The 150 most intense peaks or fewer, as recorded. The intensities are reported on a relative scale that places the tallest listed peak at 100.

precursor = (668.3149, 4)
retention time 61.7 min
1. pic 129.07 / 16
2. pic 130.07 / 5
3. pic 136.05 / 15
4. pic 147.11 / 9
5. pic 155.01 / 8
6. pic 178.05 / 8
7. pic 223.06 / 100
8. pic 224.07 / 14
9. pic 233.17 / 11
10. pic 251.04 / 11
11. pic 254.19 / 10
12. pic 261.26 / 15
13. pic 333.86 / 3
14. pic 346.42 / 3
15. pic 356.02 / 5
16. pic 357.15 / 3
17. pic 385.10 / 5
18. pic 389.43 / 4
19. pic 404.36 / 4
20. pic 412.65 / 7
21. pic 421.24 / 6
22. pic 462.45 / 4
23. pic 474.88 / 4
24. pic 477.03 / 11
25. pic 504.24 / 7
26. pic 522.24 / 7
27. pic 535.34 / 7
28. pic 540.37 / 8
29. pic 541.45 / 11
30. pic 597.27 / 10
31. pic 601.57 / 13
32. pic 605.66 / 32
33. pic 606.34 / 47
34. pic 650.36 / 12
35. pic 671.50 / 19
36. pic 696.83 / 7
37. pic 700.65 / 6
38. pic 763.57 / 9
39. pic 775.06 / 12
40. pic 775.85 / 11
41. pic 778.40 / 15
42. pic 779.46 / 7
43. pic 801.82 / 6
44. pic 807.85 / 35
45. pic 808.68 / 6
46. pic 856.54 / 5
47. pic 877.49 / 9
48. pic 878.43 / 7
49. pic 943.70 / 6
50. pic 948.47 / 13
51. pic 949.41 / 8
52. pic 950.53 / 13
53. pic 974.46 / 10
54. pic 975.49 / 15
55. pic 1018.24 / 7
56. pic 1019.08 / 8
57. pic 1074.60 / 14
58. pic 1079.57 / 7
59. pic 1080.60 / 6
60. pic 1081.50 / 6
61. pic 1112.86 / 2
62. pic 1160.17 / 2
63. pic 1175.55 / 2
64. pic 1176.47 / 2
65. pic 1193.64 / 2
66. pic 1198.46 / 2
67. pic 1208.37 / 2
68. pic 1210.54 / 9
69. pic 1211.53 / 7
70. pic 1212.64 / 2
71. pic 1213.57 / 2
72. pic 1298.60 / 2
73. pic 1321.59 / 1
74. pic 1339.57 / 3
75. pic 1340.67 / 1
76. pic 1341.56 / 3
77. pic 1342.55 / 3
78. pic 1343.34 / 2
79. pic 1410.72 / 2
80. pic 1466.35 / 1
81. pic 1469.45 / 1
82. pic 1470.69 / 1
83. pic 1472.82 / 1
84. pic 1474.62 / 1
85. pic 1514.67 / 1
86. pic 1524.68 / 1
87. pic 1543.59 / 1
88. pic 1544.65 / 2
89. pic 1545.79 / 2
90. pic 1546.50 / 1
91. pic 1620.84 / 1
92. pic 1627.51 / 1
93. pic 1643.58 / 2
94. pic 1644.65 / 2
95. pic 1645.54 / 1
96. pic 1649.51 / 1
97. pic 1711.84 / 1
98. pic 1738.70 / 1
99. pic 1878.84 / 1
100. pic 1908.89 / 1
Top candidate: SYPGVMHSTNQEEMMAVKDFLQK (firm)
PTMs: none
Calculated mass: 2669.2288 Da
Intensity explained: 48%
Backbone bonds with an ion: 13 of 22
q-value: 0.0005
Fragment annotation:
mz,ion
129.07,y(1)-18
136.05,Y immonium
147.11,y(1)
223.06,a(2)
233.17,b(2)-18
251.04,b(2)
474.88,y(8)^2
504.24,b(5)
535.34,y(4)
540.37,y(9)^2
601.57,b(11)^2
605.66,y(10)^2
650.36,y(5)
775.06,y(20)^3
778.40,y(6)
779.46,y(6)+i
807.85,y(21)^3
877.49,y(7)
948.47,y(8)
949.41,y(8)+i
1079.57,y(9)
1193.64,y(10)-17
1210.54,y(10) or y(21)^2
1339.57,y(11)
1340.67,y(11)+i

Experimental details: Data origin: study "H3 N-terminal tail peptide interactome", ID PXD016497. The sample material stems from Xenopus laevis. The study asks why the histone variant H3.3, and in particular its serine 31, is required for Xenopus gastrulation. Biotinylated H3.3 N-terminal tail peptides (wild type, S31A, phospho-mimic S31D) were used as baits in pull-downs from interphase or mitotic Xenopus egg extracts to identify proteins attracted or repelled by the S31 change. Conditions of this sample: material: egg extract; extract: biotinylated H3.3 N-terminal tail peptide pull-down, streptavidin beads. Protease for the digest: trypsin. MS instrument: Orbitrap Fusion | fragmentation: HCD. MS2 resolution: low (0.5 m/z tolerance).